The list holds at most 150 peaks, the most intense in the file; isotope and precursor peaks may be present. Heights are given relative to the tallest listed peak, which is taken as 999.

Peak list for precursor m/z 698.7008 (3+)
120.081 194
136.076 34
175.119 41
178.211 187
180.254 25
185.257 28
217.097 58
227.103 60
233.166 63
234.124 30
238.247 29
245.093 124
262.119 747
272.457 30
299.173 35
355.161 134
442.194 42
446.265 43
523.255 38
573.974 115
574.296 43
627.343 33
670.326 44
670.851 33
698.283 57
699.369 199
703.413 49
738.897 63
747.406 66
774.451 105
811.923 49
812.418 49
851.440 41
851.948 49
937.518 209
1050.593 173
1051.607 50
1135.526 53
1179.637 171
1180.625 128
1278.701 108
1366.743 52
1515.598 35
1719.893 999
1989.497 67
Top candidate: FNIPEQSVELYAEKVATR
Chance of being right: 99%
Formula: C94H148N24O30
Bonds covered: 12 of 17
Observed mass: 2093.081 Da
Order taken from the database: F1-N2, Q6-S7, E13-K14, V15-T17
Identified fragments: 120.081: Imm-F; 136.076: Imm-Y; 175.119: y1; 227.103: internal PE; 234.124: a2; 245.093: b2-NH3; 262.119: b2; 355.161: internal PEQ; 442.194: internal PEQS; 446.265: y4; 703.413: y6; 738.897: y13-NH3++; 747.406: y13++; 774.451: y7; 811.923: y14++; 812.418: y14++ 13C; 851.440: y15-H2O++; 851.948: y15-NH3++; 937.518: y8; 1050.593: y9; 1179.637: y10; 1278.701: y11; 1719.893: y15

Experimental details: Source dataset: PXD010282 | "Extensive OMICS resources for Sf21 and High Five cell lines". The study's record names Spodoptera frugiperda and Trichoplusia ni. Sample conditions: strain: High Five; material: cells; extract: tryptic peptides, high pH reversed-phase prefractionated; method: MaxQuant Andromeda peak list, HCD FTMS. Protease for the digest: trypsin. Charge deconvolution was applied to those fragments whose charge was readable.